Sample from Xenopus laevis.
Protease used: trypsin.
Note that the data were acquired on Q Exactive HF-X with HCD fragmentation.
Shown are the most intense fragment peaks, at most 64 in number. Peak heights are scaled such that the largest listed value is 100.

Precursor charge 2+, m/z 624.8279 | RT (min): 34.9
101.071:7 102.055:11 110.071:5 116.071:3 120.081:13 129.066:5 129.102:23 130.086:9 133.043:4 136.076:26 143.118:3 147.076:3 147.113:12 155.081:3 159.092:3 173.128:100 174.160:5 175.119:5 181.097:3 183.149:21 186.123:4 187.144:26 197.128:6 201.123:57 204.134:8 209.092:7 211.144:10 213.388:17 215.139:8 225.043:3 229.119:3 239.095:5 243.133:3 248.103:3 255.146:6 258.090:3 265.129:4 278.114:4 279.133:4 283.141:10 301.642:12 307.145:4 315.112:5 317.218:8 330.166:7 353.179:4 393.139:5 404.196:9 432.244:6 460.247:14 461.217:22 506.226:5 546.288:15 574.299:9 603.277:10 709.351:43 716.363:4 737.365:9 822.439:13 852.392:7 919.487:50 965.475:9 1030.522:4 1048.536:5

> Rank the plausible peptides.
SLEPIYNDLGK
Certainty: 99%

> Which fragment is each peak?
y1 (147.11), y2 (204.13), y3 (317.22), y4 (432.24), y5 (546.29), y6 (709.35), y7 (822.44), y8 (919.49), y8²⁺ (460.25), y9 (1048.54), b2 (201.12), b3 (330.17), y1-H2O (129.10), y1-NH3 (130.09), y2-H2O (186.12), y9-H2O (1030.52), a2 (173.13), internal-PI-CO (183.15), internal-PI (211.14), internal-LE-CO (215.14), internal-DL (229.12), internal-LE (243.13), internal-YN (278.11), internal-YND (393.14), internal-IYND (506.23), internal-PIYND (603.28), internal-PIYNDL (716.36), immonium E (102.06), immonium Y (136.08)

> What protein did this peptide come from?
Protein disulfide-isomerase (XELAEV_18031319mg, A0A974CNY6), residues 564 to 574 (other genes whose proteins hold it: 1).

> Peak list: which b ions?
b2 and b3.

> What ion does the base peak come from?
What appears at m/z 173.128 is a2, namely the first 2 residues (SL), charge 1+, minus CO.